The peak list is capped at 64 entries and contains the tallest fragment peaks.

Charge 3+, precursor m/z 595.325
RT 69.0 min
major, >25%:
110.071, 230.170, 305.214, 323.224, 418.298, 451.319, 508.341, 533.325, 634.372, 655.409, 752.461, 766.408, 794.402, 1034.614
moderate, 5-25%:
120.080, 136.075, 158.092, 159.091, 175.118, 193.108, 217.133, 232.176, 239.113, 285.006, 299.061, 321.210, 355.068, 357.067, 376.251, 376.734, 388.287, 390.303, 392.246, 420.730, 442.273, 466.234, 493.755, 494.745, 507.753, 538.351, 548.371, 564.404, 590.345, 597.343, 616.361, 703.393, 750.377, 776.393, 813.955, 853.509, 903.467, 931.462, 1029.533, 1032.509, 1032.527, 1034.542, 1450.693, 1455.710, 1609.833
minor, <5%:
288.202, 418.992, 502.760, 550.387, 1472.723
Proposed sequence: [+304.2071]-LDTC[+57.0215]HTPFGK[+304.2071] 99%
Chemical formula: C67[13C]14H128N16[15N]4O22S | Cleavages seen: 9 of 9 | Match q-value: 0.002 | Protein: DNA mismatch repair protein Msh6 (Msh6, P54276) | Location: 759-768 | Protein's organism: Mus musculus | Order not shown by the fragments: none
Fragment assignments: 110.071 is immonium H | 794.402 is b4 | 752.461 is y4 | 451.319 is y1 | 508.341 is y2 | 533.325 is b2 | 305.214 is intact tag | 766.408 is a4 | 655.409 is y3 | 634.372 is b3 | 418.298 is b1 | 903.467 is a5 | 120.080 is immonium F | 1032.509 is b6 | 239.113 is internal-HT | 466.234 is b5++ | 616.361 is b3-H2O | 931.462 is b5 | 776.393 is b4-H2O | 390.303 is a1 | 376.734 is y4++ | 853.509 is y5 | 507.753 is b6-H2O++

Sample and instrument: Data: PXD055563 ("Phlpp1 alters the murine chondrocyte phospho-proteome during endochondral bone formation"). Sampled organism(s): Mus musculus. Conditions of this sample: material: chondrocytes; extract: total protein (unenriched); fraction: 11. The protease used was trypsin. The instrument used was Orbitrap Fusion Lumos.